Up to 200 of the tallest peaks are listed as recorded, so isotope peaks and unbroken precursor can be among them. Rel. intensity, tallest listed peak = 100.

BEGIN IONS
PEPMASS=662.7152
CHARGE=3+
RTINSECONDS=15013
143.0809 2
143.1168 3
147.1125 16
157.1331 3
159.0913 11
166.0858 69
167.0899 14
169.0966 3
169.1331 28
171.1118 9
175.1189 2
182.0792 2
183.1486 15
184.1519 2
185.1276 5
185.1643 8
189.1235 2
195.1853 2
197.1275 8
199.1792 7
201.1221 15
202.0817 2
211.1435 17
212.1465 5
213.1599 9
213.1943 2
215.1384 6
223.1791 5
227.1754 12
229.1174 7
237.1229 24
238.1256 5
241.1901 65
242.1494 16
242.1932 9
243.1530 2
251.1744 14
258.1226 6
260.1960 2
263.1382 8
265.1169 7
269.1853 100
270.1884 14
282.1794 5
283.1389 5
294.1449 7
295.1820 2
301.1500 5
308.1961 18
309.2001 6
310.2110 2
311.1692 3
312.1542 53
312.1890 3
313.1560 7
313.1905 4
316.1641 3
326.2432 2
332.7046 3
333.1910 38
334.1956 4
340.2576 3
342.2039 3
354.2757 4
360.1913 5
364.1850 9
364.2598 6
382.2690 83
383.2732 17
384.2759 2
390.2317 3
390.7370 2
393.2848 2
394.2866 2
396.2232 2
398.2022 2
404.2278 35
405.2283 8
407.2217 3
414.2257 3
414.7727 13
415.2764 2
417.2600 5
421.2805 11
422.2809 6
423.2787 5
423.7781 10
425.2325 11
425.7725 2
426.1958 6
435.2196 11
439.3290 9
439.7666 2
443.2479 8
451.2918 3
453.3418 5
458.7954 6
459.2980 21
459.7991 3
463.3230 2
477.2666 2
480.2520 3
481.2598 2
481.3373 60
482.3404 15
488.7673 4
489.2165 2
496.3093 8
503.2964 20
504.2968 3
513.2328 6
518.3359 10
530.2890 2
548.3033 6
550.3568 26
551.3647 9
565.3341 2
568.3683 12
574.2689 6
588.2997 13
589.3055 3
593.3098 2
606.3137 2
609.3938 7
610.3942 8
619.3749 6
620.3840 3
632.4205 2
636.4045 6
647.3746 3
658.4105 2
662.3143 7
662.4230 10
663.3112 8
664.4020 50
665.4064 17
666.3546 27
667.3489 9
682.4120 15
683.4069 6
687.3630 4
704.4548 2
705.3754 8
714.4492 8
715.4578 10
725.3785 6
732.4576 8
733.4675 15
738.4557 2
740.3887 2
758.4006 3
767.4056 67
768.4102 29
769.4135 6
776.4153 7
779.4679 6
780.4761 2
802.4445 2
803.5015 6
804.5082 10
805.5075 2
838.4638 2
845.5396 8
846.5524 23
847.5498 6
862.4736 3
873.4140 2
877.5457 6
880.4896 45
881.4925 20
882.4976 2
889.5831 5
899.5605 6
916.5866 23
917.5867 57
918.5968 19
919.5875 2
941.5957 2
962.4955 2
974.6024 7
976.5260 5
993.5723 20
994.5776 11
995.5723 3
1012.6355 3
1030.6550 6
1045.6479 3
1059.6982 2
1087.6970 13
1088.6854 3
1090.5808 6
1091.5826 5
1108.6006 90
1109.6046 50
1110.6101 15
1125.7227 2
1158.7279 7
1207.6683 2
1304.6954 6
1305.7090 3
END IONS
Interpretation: (ac)-LLIVSNPVDILTYVAWK
Certainty: highly likely
Alternative assignments: (ac)-LIIVSNPVDILTYVAWK (less likely)
Molecular formula: C96H152N20O25
Explained intensity: 62%
Bond coverage: 14 of 16
Peak labels for the first candidate: 147.1125 y1; 333.1910 y2; 404.2278 y3; 503.2964 y4; 666.3546 y5; 767.4056 y6; 880.4896 y7; 1108.6006 y9; 1207.6683 y10; 269.1853 b2; 382.2690 b3; 481.3373 b4; 568.3683 b5; 682.4120 b6; 779.4679 b7; 316.1641 y2-NH3; 862.4736 y7-H2O; 1090.5808 y9-H2O; 251.1744 b2-H2O; 364.2598 b3-H2O; 463.3230 b4-H2O; 550.3568 b5-H2O; 664.4020 b6-H2O; 976.5260 b9-NH3; 241.1901 a2; 354.2757 a3; 453.3418 a4; 993.5723 prec^2; 143.1168 internal VA-CO; 169.1331 internal PV-CO; 171.1118 internal VA; 185.1643 internal IV-CO; 197.1275 internal PV; 199.1792 internal LI-CO; 201.1221 internal DI-CO; 202.0817 internal SN; 213.1599 internal IV; 215.1384 internal LT; 227.1754 internal LI; 229.1174 internal DI; 237.1229 internal TY-CO; 258.1226 internal AW; 263.1382 internal YV; 265.1169 internal TY; 283.1389 internal VSN-H2O; 301.1500 internal VSN; 311.1692 internal NPV; 312.1542 internal PVD; 326.2432 internal LIV; 342.2039 internal DIL; 364.1850 internal TYV; 398.2022 internal VSNP; 426.1958 internal NPVD; 435.2196 internal TYVA; 443.2479 internal DILT; 477.2666 internal LTYV; 159.0913 imm W; 238.1256 internal TY-CO 13C; 242.1932 a2 13C; 270.1884 b2 13C; 313.1560 internal PVD 13C; 334.1956 y2 13C; 383.2732 b3 13C; 384.2759 b3 13C2; 405.2283 y3 13C; 482.3404 b4 13C; 504.2968 y4 13C; 551.3647 b5-H2O 13C; 665.4064 b6-H2O 13C; 768.4102 y6 13C; 769.4135 y6 13C2; 780.4761 b7 13C; 881.4925 y7 13C; 882.4976 y7 13C2; 1091.5826 y9-H2O 13C; 1109.6046 y9 13C; 1110.6101 y9 13C2

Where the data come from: The biological source of the sample is Homo sapiens. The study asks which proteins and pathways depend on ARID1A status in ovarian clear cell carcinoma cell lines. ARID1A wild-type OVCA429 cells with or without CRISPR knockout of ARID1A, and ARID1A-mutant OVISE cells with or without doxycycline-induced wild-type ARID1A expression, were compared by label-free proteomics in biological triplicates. The sample: strain: OVISE; material: cultured cells; genotype: ARID1A mutant with tet-inducible wild-type ARID1A; treatment: vehicle (DMSO); time: 96 h; medium: RPMI 1640 with 10% fetal calf serum. Digested with trypsin. MS2 fragmentation method: HCD.